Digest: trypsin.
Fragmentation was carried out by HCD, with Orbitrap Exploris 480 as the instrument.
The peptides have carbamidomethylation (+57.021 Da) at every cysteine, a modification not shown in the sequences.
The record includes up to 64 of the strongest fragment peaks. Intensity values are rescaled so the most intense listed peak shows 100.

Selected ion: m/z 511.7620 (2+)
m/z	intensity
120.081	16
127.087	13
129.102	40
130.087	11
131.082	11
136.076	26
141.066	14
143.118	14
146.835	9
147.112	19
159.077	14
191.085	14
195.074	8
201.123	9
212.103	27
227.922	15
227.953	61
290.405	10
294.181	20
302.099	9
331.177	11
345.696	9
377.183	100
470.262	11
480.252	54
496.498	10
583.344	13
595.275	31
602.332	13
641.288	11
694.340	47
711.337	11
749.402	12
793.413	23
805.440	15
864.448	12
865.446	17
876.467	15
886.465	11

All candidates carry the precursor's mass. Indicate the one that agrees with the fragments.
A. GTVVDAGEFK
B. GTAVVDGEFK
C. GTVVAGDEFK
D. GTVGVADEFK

Which one? B, GTAVVDGEFK. How many b and y ions match? 5 for A, 8 for B, 5 for C and 4 for D.

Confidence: 99%
Labelled peaks: 120.081 is imm. F, 129.102 is y1-H2O, 130.087 is y1-NH3, 131.082 is a2, 141.066 is b2-H2O, 147.112 is y1, 159.077 is b2, 212.103 is b3-H2O, 294.181 is y2, 302.099 is internal-DGE, 480.252 is y4, 595.275 is y5, 694.340 is y6, 711.337 is b8-H2O, 793.413 is y7, 864.448 is y8